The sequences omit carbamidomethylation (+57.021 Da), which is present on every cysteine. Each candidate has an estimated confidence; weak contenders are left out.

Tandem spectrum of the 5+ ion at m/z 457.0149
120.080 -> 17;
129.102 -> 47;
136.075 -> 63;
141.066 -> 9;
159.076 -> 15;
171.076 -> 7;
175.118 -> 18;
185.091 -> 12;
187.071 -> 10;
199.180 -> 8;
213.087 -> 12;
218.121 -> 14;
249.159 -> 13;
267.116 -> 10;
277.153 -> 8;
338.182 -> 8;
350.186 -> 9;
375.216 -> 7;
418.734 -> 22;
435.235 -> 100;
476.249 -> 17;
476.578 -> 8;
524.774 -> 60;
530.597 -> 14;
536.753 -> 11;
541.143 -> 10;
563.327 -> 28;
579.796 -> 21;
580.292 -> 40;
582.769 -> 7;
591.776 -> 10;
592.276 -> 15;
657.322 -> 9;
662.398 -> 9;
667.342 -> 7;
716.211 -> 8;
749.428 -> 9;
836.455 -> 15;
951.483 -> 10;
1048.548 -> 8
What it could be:
1. GGETSEMYLIQPDSSVKPYR + an aluminium ion in place of three protons (+23.958 Da) (site open) [90%]
Source protein: Fibrinogen beta chain (FGB, P02675) | Residues: 248-267 | Taxon: Homo sapiens | Observed mass: 2280.038 Da
Ions assigned:
136.075,Imm-Y
159.076,internal-GE-CO
175.118,y1
185.091,internal-PD-CO
187.071,internal-GE
213.087,internal-PD
218.121,y3²⁺
249.159,internal-YL-CO
277.153,internal-YL
338.182,y2
350.186,y9³⁺
375.216,y6²⁺
418.734,y7²⁺
435.235,y3
476.249,y8²⁺
524.774,y9²⁺
563.327,y4
579.796,y10-H2O²⁺
580.292,y10-NH3²⁺
662.398,y5
716.211,b7
749.428,y6
836.455,y7
951.483,y8
1048.548,y9

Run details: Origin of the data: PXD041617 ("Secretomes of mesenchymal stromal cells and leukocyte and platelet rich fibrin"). Biological source: Homo sapiens. Recorded for this sample: material: L-PRF conditioned medium; extract: conditioned medium, 3 kDa ultrafiltration. The digesting enzyme was trypsin. Fragmentation by HCD; spectra measured on LTQ Orbitrap Elite.